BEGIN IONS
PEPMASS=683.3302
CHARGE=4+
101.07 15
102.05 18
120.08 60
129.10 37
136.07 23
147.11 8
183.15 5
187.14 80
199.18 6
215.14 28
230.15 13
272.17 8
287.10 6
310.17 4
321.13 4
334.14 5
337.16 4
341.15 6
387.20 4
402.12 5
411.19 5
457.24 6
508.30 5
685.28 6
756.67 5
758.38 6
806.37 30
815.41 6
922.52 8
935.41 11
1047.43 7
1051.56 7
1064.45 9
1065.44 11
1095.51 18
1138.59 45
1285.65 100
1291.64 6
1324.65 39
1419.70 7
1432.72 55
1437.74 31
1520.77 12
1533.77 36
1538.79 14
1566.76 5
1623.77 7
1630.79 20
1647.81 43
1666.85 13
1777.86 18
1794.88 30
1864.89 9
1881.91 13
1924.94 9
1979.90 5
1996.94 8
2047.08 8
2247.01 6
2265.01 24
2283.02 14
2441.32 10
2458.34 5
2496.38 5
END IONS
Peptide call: TKPIWTRNPDDITQEEYGEFYK [high, 90%]
Modified residues: none | Calculated mass: 2729.2973 Da | Precursor error: -2.1 ppm | Explained intensity: 35% | Backbone bonds with an ion: 10 of 21 | Measured neutral mass: 2729.292 Da
Fragment annotation: 147.11 [y1], 310.17 [y2], 457.24 [y3], 806.37 [y6], 935.41 [y7], 1064.45 [y8], 230.15 [b2], 1324.65 [b11], 1437.74 [b12], 1538.79 [b13], 1666.85 [b14], 1924.94 [b16], 129.10 [y1-H2O], 1047.43 [y8-NH3], 1520.77 [b13-H2O], 1777.86 [b15-H2O], 334.14 [internal-GEF], 101.07 [immonium Q], 102.05 [immonium E], 120.08 [immonium F], 136.07 [immonium Y]

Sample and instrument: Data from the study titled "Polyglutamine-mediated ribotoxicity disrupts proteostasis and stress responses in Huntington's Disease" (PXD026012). Organisms in this study: Homo sapiens and Mus musculus. Conditions of this sample: method: HCD, Orbitrap MS/MS peak list (MaxQuant). Proteins were cut into peptides with trypsin. Note that fragments of known charge are reported as if singly charged.